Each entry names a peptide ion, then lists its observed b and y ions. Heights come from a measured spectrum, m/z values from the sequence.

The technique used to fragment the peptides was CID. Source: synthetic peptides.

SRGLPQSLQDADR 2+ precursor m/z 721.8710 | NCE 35
244.140:50 [b(2)];290.146:16 [y(2)];301.162:39 [b(3)];320.182:2 [b(6)(2+)];359.180:5 [y(6)(2+)];
361.183:590 [y(3)];414.246:120 [b(4)];420.240:11 [b(8)(2+)];476.210:60 [y(4)];484.270:10 [b(9)(2+)];
511.299:22 [b(5)];515.252:112 [y(9)(2+)];541.783:12 [b(10)(2+)];571.794:19 [y(10)(2+)];577.302:11 [b(11)(2+)];
600.304:25 [y(11)(2+)];604.269:57 [y(5)];639.357:120 [b(6)];678.355:82 [y(12)(2+)];717.353:8 [y(6)];
726.389:15 [b(7)];804.385:124 [y(7)];839.473:97 [b(8)];932.443:30 [y(8)];967.532:95 [b(9)];
1029.496:437 [y(9)];1082.559:999 [b(10)];1142.580:36 [y(10)];1153.596:42 [b(11)];1199.601:223 [y(11)];
1268.623:582 [b(12)];1355.703:1 [y(12)]

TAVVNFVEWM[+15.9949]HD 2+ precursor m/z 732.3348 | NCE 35
271.104:138 [y(2)];272.160:215 [b(3)];371.229:174 [b(4)];418.139:174 [y(3)];485.272:76 [b(5)];
490.203:18 [y(7)(2+)];547.224:58 [y(8)(2+)];596.758:225 [y(9)(2+)];604.218:928 [y(4)];632.340:331 [b(6)];
646.292:321 [y(10)(2+)];665.816:252 [b(11)(2+)];681.811:59 [y(11)(2+)];733.261:2 [y(5)];832.329:999 [y(6)];
860.451:328 [b(8)];979.398:555 [y(7)];1046.531:107 [b(9)];1093.441:991 [y(8)];1192.509:552 [y(9)];
1193.566:387 [b(10)];1291.578:99 [y(10)]

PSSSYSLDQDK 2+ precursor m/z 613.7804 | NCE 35
185.092:80 [b(2)];262.140:55 [y(2)];272.124:48 [b(3)];353.174:3 [y(6)(2+)];359.156:71 [b(4)];
390.198:255 [y(3)];434.706:23 [y(7)(2+)];505.225:394 [y(4)];522.219:169 [b(5)];565.254:7 [y(10)(2+)];
609.251:1 [b(6)];618.309:35 [y(5)];705.341:862 [y(6)];722.336:68 [b(7)];837.362:344 [b(8)];
868.405:458 [y(7)];955.437:367 [y(8)];965.421:40 [b(9)];1042.469:999 [y(9)];1080.448:220 [b(10)];
1129.501:499 [y(10)]

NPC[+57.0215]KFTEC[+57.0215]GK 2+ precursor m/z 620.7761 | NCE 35
204.134:32 [y(2)];212.103:19 [b(2)];324.152:2 [b(5)(2+)];364.165:190 [y(3)];371.165:7 [y(6)(2+)];
372.134:63 [b(3)];435.213:21 [y(7)(2+)];439.197:13 [b(7)(2+)];493.208:88 [y(4)];500.229:55 [b(4)];
515.228:489 [y(8)(2+)];519.213:17 [b(8)(2+)];547.723:39 [b(9)(2+)];563.755:999 [y(9)(2+)];594.255:236 [y(5)];
647.297:40 [b(5)];741.324:477 [y(6)];748.345:33 [b(6)];869.419:310 [y(7)];877.387:98 [b(7)];
1029.449:103 [y(8)];1037.418:32 [b(8)];1094.439:33 [b(9)];1126.502:7 [y(9)]

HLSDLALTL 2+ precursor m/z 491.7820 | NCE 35
227.108:1 [b(4)(2+)];233.150:260 [y(2)];251.150:2 [b(2)];319.169:2 [b(6)(2+)];338.182:2 [b(3)];
346.234:33 [y(3)];375.711:64 [b(7)(2+)];417.271:73 [y(4)];426.235:999 [b(8)(2+)];453.209:7 [b(4)];
530.355:2 [y(5)];566.293:17 [b(5)];637.330:61 [b(6)];645.382:1 [y(6)];732.414:2 [y(7)];
750.414:456 [b(7)];845.498:1 [y(8)];851.462:89 [b(8)]

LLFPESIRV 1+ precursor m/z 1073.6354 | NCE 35
374.244:92 [b(3)];387.271:66 [y(3)];471.297:30 [b(4)];474.303:768 [y(4)];600.339:100 [b(5)];
603.346:6 [y(5)];687.371:76 [b(6)];700.399:300 [y(6)];800.455:112 [b(7)];847.467:243 [y(7)];
956.556:999 [b(8)];960.551:66 [y(8)]

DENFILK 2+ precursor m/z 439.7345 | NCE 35
147.113:136 [y(1)];245.077:384 [b(2)];260.197:234 [y(2)];317.700:2 [y(5)(2+)];359.120:54 [b(3)];
373.281:123 [y(3)];382.221:11 [y(6)(2+)];506.188:89 [b(4)];520.349:168 [y(4)];619.272:116 [b(5)];
634.392:999 [y(5)];732.356:142 [b(6)];763.435:8 [y(6)]

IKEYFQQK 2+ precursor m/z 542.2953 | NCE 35
242.186:126 [b(2)];275.171:19 [y(2)];341.184:1 [b(5)(2+)];357.184:1 [y(5)(2+)];371.229:111 [b(3)];
403.230:23 [y(3)];405.213:6 [b(6)(2+)];469.243:5 [b(7)(2+)];485.753:496 [y(7)(2+)];534.292:56 [b(4)];
550.298:79 [y(4)];681.361:29 [b(5)];713.362:300 [y(5)];809.419:27 [b(6)];842.404:999 [y(6)];
937.478:43 [b(7)];970.499:25 [y(7)]